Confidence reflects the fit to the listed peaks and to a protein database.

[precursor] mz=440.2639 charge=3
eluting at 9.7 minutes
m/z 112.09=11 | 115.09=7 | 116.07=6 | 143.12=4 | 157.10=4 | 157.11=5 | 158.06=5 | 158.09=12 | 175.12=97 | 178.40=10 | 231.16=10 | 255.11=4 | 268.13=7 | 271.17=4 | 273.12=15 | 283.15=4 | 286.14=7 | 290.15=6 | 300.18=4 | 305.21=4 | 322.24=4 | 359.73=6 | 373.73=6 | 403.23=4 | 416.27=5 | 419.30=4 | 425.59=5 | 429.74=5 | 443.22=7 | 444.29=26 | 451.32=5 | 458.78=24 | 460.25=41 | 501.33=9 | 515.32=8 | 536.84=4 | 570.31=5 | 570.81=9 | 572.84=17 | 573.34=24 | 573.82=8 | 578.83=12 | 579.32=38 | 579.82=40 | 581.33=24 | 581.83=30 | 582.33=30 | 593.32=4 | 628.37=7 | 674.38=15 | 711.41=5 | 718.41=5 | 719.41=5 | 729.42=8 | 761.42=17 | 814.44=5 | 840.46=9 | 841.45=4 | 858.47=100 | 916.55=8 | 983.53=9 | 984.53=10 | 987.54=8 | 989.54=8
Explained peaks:
  175.12 y1 +R
  290.15 y2 +D
  403.23 y3 +L
  460.25 y4 +G
  573.34 y5 +I
  674.38 y6 +T
  761.42 y7 +S
  858.47 y8 +P
  429.74 y8++
  231.16 b1++ +[+304.2071]-R
  373.73 b4++ +PST
  916.55 b6 +IG
  458.78 b6++
  515.32 b7++ +L
  572.84 b8++ +D
  157.11 y1-H2O
  158.09 y1-NH3
  273.12 y2-NH3
  443.22 y4-NH3
  840.46 y8-H2O
  841.45 y8-NH3
  271.17 b2-NH3++
  628.37 b3-NH3
  729.42 b4-NH3
  268.13 int(PST-H2O)
  286.14 int(PST)
  112.09 imm R-NH3
  305.21 intact tag
Hits:
1. [+304.2071]-RPSTIGLDR - 99%
Precursor mass error: +0.7 ppm
Intensity explained: 57%
From protein: Protein VHS2 (VHS2, P40463)
Location: 157-165
Taxon: Saccharomyces cerevisiae
Neutral mass: 1317.770 Da
Order not shown by the fragments: none

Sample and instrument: The sample was sourced from Saccharomyces cerevisiae. Experimental condition: strain: W303; material: cells; genotype: wild type; medium: YEPD (yeast extract, peptone, glucose); method: TMT isobaric labelling. The protease here was trypsin. The peptide ions were fragmented by HCD.